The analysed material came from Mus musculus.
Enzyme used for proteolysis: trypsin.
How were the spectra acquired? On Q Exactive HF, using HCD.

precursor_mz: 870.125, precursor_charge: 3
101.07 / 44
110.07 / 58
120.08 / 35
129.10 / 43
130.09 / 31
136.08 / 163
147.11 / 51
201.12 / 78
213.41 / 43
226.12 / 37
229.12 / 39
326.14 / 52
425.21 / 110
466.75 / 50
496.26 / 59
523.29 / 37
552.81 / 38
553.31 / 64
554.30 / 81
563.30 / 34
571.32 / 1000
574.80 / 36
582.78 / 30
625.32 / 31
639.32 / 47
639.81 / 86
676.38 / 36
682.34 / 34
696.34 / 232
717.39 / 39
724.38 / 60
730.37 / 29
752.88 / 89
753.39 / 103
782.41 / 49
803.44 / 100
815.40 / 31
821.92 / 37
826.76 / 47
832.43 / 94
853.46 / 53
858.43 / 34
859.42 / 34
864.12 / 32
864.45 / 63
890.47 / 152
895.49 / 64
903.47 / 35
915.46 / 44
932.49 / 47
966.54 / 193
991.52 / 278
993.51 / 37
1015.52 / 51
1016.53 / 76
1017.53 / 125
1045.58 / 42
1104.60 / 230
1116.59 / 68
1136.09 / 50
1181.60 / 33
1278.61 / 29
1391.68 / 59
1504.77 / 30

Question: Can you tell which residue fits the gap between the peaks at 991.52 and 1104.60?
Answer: Observed 113.08, residue mass 113.08, matched to leucine or isoleucine (L/I).

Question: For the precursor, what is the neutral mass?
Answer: Applying (m/z − 1.00728) × 3 yields 2607.353 Da.

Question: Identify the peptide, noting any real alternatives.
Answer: IPQSHIQQICENILTSGENLSRK [99%]

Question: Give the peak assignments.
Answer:
m/z 991.52: y9
m/z 696.34: b12^2
m/z 1104.60: y10
m/z 890.47: y8
m/z 753.39: b13^2 isotope
m/z 803.44: y7
m/z 832.43: y22^3
m/z 752.88: b13^2
m/z 864.45: parent-NH3^3
m/z 496.26: y9^2
m/z 1391.68: b12
m/z 110.07: immonium H
m/z 147.11: y1
m/z 466.75: b8^2
m/z 639.32: b11^2
m/z 932.49: b8
m/z 101.07: immonium Q
m/z 129.10: y1-H2O
m/z 1045.58: b9
m/z 552.81: y10^2
m/z 523.29: b9^2
m/z 676.38: b6
m/z 574.80: b10^2
m/z 903.47: b16^2
m/z 563.30: b5
m/z 864.12: parent-H2O^3
m/z 130.09: y1-NH3
m/z 1504.77: b13